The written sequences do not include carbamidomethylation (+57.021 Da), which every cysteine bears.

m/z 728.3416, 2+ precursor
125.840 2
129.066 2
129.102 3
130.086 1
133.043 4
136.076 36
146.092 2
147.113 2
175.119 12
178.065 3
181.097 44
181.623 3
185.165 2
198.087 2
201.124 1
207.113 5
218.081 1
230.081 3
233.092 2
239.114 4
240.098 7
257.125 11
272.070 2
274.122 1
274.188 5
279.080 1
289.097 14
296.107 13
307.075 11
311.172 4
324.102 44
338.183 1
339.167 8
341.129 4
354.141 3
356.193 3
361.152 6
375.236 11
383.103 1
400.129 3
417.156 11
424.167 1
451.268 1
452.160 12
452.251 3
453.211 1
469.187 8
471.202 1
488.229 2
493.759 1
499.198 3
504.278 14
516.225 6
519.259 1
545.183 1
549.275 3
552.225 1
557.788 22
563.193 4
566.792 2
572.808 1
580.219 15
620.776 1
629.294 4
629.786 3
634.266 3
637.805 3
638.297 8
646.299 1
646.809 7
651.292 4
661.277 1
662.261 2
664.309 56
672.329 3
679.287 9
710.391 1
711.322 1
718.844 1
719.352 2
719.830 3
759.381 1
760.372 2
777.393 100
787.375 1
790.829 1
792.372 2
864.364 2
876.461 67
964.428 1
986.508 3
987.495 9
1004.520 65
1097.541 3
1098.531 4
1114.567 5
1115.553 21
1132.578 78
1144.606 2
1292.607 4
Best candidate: YCQQVLCETVR
Match confidence: near certain
Other candidates: n/a
Molecular formula: C60H98N18O20S2; Calculated mass: 1454.6646 Da; Precursor mass error: +2.8 ppm; Intensity explained: 78%; Cleavages seen: 10 of 10; Residues whose order the peaks leave open: none
Peak identities: 175.12 (y1); 274.19 (y2); 375.24 (y3); 504.28 (y4); 664.31 (y5); 777.39 (y6); 876.46 (y7); 1004.52 (y8); 1132.58 (y9); 566.79 (y9++); 1292.61 (y10); 646.81 (y10++); 324.10 (b2); 452.16 (b3); 580.22 (b4); 679.29 (b5); 792.37 (b6); 646.30 (y5-H2O); 759.38 (y6-H2O); 760.37 (y6-NH3); 986.51 (y8-H2O); 987.50 (y8-NH3); 493.76 (y8-H2O++); 1114.57 (y9-H2O); 1115.55 (y9-NH3); 557.79 (y9-H2O++); 637.81 (y10-H2O++); 638.30 (y10-NH3++); 563.19 (b4-NH3); 661.28 (b5-H2O); 662.26 (b5-NH3); 296.11 (a2); 424.17 (a3); 552.23 (a4); 651.29 (a5); 719.83 (parent-NH3++); 201.12 (internal-TV); 257.13 (internal-QQ); 274.12 (internal-LC); 289.10 (internal-CQ); 356.19 (internal-QQV); 417.16 (internal-CQQ); 516.23 (internal-CQQV); 133.04 (immonium C(cam)); 136.08 (immonium Y)

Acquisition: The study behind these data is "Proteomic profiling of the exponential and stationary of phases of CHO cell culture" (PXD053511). Sample organism: Cricetulus griseus. Recorded for this sample: strain: CHO-K1GS (non-antibody producing); material: cell pellet; medium: CD FortiCHO with 4 mM L-glutamine; treatment: cycloheximide before harvest; dose: 100 µg/ml for 5 min; time: 96 h (exponential phase). enzyme=trypsin. Run on Orbitrap Eclipse, fragmented with HCD.